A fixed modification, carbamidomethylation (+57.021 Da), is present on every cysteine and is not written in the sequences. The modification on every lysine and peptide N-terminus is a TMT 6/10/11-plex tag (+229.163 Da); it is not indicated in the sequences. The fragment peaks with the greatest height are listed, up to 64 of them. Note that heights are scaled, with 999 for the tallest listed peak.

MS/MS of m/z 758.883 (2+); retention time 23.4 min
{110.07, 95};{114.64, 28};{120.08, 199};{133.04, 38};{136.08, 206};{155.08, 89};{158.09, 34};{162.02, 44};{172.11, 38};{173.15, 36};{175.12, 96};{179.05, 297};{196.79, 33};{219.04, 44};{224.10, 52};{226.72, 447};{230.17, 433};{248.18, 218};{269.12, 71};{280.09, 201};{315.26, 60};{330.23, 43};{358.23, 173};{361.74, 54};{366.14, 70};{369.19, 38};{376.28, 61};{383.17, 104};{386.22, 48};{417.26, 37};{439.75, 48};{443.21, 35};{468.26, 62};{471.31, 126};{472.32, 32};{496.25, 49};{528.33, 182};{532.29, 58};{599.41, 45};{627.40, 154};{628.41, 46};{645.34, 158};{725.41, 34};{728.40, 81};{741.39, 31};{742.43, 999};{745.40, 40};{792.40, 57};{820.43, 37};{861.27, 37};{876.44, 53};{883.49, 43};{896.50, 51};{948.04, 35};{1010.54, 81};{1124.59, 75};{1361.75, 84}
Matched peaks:
- 742.43: b5
- 230.17: cleaved tag
- 179.05: y1
- 280.09: y2
- 528.33: b3
- 358.23: b1
- 627.40: b4
- 471.31: b2
- 383.17: int PGNN
- 1010.54: b8
- 1124.59: b9
- 269.12: int PGN
- 896.50: b7
- 496.25: int PGNNL
- 628.41: b4 M+1
- 599.41: a4
- 330.23: a1
- 133.04: Imm-C(cam)
- 472.32: b2 M+1
Shortlist:
* QLGVDPGNNLTC, 99%
Modified residues: only the fixed ones
Elemental formula: C60[13C]4H106N17[15N]O22S
Calculated monoisotopic mass: 1515.7554 Da
Matched intensity: 52%
Observed mass: 1515.751 Da
Order not fixed by the main ion series: P6-G7

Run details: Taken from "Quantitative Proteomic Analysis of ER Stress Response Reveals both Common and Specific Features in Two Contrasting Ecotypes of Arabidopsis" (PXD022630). The origin of the sample is Arabidopsis thaliana. The sample: material: whole seedlings. Enzymatic digestion was performed using trypsin. Note that the data were acquired on Q Exactive with HCD fragmentation.